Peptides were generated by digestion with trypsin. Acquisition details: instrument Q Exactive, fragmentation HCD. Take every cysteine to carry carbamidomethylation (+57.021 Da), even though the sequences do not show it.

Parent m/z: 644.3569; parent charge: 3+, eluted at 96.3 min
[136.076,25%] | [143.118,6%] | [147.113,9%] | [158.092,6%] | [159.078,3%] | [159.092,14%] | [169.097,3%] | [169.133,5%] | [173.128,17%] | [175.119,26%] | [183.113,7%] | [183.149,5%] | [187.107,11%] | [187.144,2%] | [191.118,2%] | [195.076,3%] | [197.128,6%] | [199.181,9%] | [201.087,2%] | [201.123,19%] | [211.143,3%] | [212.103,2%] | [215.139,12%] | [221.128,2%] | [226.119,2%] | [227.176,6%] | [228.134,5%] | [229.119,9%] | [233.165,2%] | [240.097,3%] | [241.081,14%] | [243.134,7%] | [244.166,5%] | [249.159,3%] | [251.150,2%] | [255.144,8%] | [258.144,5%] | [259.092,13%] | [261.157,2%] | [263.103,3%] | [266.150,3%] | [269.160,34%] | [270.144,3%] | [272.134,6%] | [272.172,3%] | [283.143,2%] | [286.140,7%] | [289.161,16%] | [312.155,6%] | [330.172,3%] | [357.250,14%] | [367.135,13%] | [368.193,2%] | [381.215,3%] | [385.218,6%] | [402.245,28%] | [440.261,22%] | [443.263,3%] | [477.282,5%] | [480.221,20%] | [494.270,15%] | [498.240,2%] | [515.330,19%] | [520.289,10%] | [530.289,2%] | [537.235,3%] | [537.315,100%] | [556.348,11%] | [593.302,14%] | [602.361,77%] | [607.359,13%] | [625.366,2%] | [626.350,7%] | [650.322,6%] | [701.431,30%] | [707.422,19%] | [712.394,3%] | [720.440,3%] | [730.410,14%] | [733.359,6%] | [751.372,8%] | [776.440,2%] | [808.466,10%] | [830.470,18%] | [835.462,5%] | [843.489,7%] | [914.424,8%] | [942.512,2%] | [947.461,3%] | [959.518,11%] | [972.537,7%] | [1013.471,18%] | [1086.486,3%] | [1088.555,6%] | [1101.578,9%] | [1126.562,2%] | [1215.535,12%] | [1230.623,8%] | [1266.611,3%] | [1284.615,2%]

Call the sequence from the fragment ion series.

The precursor's neutral mass is 1930.049 Da, given m/z 644.3569 and charge 3+.

Series: y; read from: C-terminus; start: water plus a proton (19.018):
y1 175.119: +156.101 = R
y2 289.161: +114.042 = N
y3 402.245: +113.084 = L/I
y4 515.330: +113.085 = L/I
y5 602.361: +87.031 = S
y6 701.431: +99.070 = V
y7 830.470: +129.039 = E
y8 959.518: +129.048 = E
y9 1088.555: +129.037 = E
Difference between MH+ and the last y ion: 842.50 = a gap, not read here

b series, N-terminal end first, starting from the mass of a proton (1.007):
b ion 330.172: +329.165 = a gap, not read here
b ion 443.263: +113.091 = L/I
b ion 556.348: +113.085 = L/I
b ion 730.410: +174.062 = a gap consistent with S + S
b ion 843.489: +113.079 = L/I
b ion 972.537: +129.048 = E
b ion 1101.578: +129.041 = E
b ion 1230.623: +129.045 = E

The steps fix (329.165 Da)LL(174.062 Da)LEEEVSLLNR, where a mass stands for residues that they leave open. Mass does not tell L from I, so L stands for either.

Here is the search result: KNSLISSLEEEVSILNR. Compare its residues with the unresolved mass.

The gap of 329.165 is KNS, calculated 329.170.
The gap of 174.062 is SS, calculated 174.064.
The peptide's calculated mass is 1930.037 Da.

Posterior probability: 99%
Labelled peaks:
m/z 158.09: y1-NH3
m/z 175.12: y1
m/z 226.12: b2-NH3
m/z 272.13: y2-NH3
m/z 289.16: y2
m/z 330.17: b3
m/z 385.22: y3-NH3
m/z 402.25: y3
m/z 443.26: b4
m/z 515.33: y4
m/z 556.35: b5
m/z 602.36: y5
m/z 625.37: b6-H2O
m/z 626.35: b6-NH3
m/z 701.43: y6
m/z 712.39: b7-H2O
m/z 730.41: b7
m/z 830.47: y7
m/z 843.49: b8
m/z 959.52: y8
m/z 972.54: b9
m/z 1088.56: y9
m/z 1101.58: b10
m/z 1230.62: b11